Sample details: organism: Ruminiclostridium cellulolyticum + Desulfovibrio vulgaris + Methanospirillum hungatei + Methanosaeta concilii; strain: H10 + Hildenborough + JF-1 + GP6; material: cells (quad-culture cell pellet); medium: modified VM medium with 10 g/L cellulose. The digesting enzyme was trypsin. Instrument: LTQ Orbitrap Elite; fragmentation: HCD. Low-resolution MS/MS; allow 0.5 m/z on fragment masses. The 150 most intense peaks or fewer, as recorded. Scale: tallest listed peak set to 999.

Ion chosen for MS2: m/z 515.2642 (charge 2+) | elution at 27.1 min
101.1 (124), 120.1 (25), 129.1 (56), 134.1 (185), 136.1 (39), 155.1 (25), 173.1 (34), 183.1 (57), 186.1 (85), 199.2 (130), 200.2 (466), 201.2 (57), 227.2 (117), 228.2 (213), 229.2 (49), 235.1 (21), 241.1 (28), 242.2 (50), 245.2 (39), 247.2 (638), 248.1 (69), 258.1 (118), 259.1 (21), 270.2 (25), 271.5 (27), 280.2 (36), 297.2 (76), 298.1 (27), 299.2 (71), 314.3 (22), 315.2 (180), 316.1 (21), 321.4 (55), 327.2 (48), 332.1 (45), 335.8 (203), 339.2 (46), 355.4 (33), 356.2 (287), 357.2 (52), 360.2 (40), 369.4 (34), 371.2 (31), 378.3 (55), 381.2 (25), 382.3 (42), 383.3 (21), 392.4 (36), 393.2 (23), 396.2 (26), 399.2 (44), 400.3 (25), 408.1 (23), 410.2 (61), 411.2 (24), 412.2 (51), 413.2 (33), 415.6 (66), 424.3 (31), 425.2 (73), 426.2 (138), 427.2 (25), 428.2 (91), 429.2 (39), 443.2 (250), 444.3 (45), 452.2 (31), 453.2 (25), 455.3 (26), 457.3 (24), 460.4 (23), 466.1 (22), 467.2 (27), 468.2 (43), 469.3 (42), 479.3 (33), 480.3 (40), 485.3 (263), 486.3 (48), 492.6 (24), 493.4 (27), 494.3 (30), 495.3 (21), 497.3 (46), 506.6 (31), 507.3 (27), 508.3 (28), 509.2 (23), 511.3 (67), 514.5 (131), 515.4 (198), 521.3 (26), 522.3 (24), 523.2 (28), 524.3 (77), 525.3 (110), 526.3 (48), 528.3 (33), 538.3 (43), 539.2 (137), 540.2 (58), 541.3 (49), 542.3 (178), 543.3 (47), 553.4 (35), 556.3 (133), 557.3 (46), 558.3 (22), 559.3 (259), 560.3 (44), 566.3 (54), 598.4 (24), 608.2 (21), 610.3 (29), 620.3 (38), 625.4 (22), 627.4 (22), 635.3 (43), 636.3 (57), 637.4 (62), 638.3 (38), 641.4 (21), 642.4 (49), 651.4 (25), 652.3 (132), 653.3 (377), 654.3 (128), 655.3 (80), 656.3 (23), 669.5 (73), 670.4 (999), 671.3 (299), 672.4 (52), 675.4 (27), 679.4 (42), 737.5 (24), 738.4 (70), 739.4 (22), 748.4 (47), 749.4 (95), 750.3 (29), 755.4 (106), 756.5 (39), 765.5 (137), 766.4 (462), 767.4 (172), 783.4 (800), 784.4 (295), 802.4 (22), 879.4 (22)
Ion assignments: y1 = 134.1, a2 = 200.2, b2 = 228.2, y2 = 247.2, b3-17 = 339.2, b3 = 356.2, b3 13C = 357.2, y3 = 360.2, b4-17 = 468.2, b4 = 485.3, b4 13C = 486.3, b5-18 = 524.3, b5-17 = 525.3, b5-17 13C = 526.3, b5 = 542.3, b5 13C = 543.3, b6-18 = 652.3, b6-17 = 653.3, b6-17 13C = 654.3, b6 = 670.4, b6 13C = 671.3, a7 = 755.4, b7-18 = 765.5, b7-17 = 766.4, b7-17 13C = 767.4, b7 = 783.4, y7 = 802.4
Peptide candidates:
* NIQEGQIID: 99%
Modifications: none | Mass error: +0.0 ppm | Explained intensity: 49% | Protein: Membrane fusion protein (Ccel_0595, B8I752) | Residues: 409-417 | Protein's organism: Ruminiclostridium cellulolyticum | Residues the ladder does not order: N1-I2